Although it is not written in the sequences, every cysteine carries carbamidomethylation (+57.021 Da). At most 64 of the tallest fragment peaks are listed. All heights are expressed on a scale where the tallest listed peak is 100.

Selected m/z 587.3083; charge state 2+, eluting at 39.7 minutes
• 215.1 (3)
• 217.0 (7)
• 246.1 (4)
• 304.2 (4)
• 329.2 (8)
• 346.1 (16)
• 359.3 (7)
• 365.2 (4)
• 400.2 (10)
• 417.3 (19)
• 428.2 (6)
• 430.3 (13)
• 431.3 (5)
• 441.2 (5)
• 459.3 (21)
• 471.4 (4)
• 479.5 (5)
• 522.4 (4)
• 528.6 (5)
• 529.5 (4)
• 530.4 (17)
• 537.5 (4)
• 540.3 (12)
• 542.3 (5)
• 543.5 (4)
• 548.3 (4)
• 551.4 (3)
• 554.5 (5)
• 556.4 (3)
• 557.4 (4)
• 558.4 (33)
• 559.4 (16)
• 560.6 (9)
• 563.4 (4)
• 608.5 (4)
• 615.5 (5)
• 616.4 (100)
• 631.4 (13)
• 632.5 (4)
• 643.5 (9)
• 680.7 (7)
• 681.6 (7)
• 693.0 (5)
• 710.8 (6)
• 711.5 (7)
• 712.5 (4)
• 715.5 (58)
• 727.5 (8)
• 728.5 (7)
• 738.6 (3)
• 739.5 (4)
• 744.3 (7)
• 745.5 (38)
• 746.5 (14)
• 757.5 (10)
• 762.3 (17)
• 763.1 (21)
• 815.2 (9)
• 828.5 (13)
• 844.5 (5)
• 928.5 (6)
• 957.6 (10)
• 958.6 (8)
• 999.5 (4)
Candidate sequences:
#1 VDN[+0.9840]VNTIIER, very weak, 35%
#2 VDNVNTIIER at M+1, very weak, 30%
#3 VDNVN[+0.9840]TIIER, very weak, 25%
From protein: Spectrin beta chain (Sptb, Q3UGX2) | Species: Mus musculus | Observed mass: 1172.602 Da
Peak assignments under the best match: 304.2 -> y2; 417.3 -> y3; 530.4 -> y4; 631.4 -> y5; 745.5 -> y6; 844.5 -> y7; 215.1 -> b2; 757.5 -> b7; 999.5 -> b9; 400.2 -> y3-NH3; 727.5 -> y6-H2O; 739.5 -> b7-H2O; 632.5 -> y5 iso1; 746.5 -> y6 iso1

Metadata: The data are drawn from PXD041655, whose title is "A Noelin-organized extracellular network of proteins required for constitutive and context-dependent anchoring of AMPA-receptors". Species in the dataset: Mus musculus and Rattus norvegicus. Conditions of this sample: method: Orbitrap Elite, nanoLC-MS/MS, CID top-10, positive; genotype: Noelin-1 knockout; treatment: affinity purification with anti-Noelin-1 serum. Proteins were proteolysed with trypsin. Fragmentation mode: CID. Fragment masses are of low resolution, good to about 0.5 m/z.